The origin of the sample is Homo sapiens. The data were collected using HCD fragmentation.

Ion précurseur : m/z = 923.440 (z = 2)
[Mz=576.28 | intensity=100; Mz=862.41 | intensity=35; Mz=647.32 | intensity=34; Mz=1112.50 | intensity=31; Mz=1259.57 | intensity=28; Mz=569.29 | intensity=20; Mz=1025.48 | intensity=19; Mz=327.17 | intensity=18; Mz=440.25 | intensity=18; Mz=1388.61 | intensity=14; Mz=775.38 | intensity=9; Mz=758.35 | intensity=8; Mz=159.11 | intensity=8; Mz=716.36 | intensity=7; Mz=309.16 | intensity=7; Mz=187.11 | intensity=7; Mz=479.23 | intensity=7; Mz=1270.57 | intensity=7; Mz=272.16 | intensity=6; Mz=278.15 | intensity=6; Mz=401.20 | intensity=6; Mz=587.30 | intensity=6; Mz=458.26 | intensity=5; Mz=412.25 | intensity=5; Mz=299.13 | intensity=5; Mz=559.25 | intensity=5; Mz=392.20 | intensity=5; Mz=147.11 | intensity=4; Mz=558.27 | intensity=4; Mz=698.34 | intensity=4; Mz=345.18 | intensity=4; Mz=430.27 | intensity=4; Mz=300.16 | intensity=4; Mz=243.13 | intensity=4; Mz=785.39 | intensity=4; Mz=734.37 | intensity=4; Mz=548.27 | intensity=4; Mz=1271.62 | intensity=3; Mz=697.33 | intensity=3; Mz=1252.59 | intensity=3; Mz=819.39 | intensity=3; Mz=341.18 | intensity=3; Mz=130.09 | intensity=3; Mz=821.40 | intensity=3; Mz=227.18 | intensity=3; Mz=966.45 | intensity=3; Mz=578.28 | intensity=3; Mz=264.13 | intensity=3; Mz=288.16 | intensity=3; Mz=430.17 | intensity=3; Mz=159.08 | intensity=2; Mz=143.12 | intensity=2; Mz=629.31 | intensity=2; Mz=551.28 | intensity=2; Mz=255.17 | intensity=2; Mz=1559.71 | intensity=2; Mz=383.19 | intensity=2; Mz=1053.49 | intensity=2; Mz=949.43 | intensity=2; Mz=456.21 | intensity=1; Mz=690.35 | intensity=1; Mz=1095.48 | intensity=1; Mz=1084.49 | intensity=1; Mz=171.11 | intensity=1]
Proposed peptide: SVTGLEFSYSQAPSNMK
Match probability: 99%
Theoretical neutral mass: 1844.8615 Da
Explained intensity: 87%
Backbone bonds with an ion: 15 of 16
Order taken from the database: S1-V2
Interpreted peaks:
y1: 147.11
y2: 278.15
y3: 392.20
y4: 479.23
y5: 576.28
y6: 647.32
y7: 775.38
y8: 862.41
y9: 1025.48
y10: 1112.50
y11: 1259.57
y12: 1388.61
b2: 187.11
b3: 288.16
b4: 345.18
b5: 458.26
b6: 587.30
b7: 734.37
b8: 821.40
y1-NH3: 130.09
y5-H2O: 558.27
y6-H2O: 629.31
y7-NH3: 758.35
y10-NH3: 1095.48
b4-H2O: 327.17
b5-H2O: 440.25
b6-H2O: 569.29
b7-H2O: 716.36
b9-H2O: 966.45
b10-H2O: 1053.49
b12-H2O: 1252.59
a2: 159.11
a5: 430.27
internal GL-CO: 143.12
internal TG: 159.08
internal GL: 171.11
internal LE: 243.13
internal TGL: 272.16
internal PSN: 299.13
internal GLE: 300.16
internal TGLE: 401.20
internal PSNM: 430.17